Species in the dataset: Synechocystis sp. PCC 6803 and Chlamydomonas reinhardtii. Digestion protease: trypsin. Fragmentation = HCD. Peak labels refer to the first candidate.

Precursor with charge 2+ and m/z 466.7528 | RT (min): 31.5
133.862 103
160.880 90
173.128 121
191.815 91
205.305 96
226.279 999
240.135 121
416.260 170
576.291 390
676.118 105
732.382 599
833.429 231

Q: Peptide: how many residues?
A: 9 amino acid residues.

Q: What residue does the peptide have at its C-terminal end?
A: It is arginine (R).

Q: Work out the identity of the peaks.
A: y4 at 416.260; y5 at 576.291; y7 at 732.382; y8 at 833.429; b3-H2O at 240.135; a2 at 173.128

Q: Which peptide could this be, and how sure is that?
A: VTGVC(+57.02)AAVR
Match probability: 0.99